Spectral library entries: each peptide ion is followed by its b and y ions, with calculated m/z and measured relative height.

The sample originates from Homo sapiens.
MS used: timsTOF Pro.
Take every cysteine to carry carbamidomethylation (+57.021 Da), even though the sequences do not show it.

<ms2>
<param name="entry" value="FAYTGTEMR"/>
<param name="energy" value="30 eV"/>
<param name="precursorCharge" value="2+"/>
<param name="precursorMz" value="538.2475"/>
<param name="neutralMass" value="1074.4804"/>
<data>
  <peak mz="306.1594" intensity="18" label="y2"/>
  <peak mz="382.1761" intensity="43" label="b3"/>
  <peak mz="536.2497" intensity="8" label="y4"/>
  <peak mz="593.2712" intensity="94" label="y5"/>
  <peak mz="694.3188" intensity="63" label="y6"/>
  <peak mz="857.3822" intensity="100" label="y7"/>
  <peak mz="928.4193" intensity="31" label="y8"/>
</data>
</ms2>

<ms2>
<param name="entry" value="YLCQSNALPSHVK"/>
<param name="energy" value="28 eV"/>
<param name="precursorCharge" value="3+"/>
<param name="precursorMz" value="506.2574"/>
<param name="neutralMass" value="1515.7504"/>
<data>
  <peak mz="277.1547" intensity="27" label="b2"/>
  <peak mz="383.2401" intensity="44" label="y3"/>
  <peak mz="437.1853" intensity="17" label="b3"/>
  <peak mz="470.2722" intensity="26" label="y4"/>
  <peak mz="565.2439" intensity="11" label="b4"/>
  <peak mz="567.3250" intensity="100" label="y5"/>
  <peak mz="636.2955" intensity="8" label="b11(2+)"/>
  <peak mz="652.2759" intensity="22" label="b5"/>
  <peak mz="680.4090" intensity="13" label="y6"/>
  <peak mz="751.4461" intensity="15" label="y7"/>
  <peak mz="766.3188" intensity="21" label="b6"/>
  <peak mz="837.3560" intensity="11" label="b7"/>
  <peak mz="865.4890" intensity="8" label="y8"/>
  <peak mz="952.5211" intensity="27" label="y9"/>
  <peak mz="1080.5796" intensity="19" label="y10"/>
</data>
</ms2>

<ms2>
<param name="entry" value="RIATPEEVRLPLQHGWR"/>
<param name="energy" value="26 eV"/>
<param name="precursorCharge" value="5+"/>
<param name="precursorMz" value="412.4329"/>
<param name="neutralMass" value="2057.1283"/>
<data>
  <peak mz="270.1924" intensity="58" label="b2"/>
  <peak mz="418.2197" intensity="75" label="y3"/>
  <peak mz="442.2773" intensity="50" label="b4"/>
  <peak mz="631.3674" intensity="66" label="y10(2+)"/>
  <peak mz="683.3372" intensity="49" label="y5"/>
  <peak mz="760.4100" intensity="100" label="y12(2+)"/>
  <peak mz="893.4741" intensity="60" label="y7"/>
</data>
</ms2>

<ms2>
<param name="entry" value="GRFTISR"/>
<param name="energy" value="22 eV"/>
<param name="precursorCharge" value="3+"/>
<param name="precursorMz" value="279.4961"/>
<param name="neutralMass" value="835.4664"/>
<data>
  <peak mz="214.1299" intensity="48" label="b2"/>
  <peak mz="262.1510" intensity="100" label="y2"/>
  <peak mz="361.1983" intensity="5" label="b3"/>
  <peak mz="375.2350" intensity="83" label="y3"/>
  <peak mz="390.2298" intensity="15" label="y6(2+)"/>
  <peak mz="462.2459" intensity="46" label="b4"/>
  <peak mz="476.2827" intensity="20" label="y4"/>
</data>
</ms2>

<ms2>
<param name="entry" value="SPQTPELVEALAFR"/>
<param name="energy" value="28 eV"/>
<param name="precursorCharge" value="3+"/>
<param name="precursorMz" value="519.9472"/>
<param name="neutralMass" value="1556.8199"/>
<data>
  <peak mz="313.1506" intensity="97" label="b3"/>
  <peak mz="393.2245" intensity="100" label="y3"/>
  <peak mz="414.1983" intensity="30" label="b4"/>
  <peak mz="506.3085" intensity="65" label="y4"/>
  <peak mz="577.3456" intensity="97" label="y5"/>
  <peak mz="640.2937" intensity="51" label="b6"/>
  <peak mz="706.3882" intensity="25" label="y6"/>
  <peak mz="753.3777" intensity="55" label="b7"/>
  <peak mz="805.4567" intensity="17" label="y7"/>
  <peak mz="852.4462" intensity="18" label="b8"/>
  <peak mz="981.4888" intensity="24" label="b9"/>
</data>
</ms2>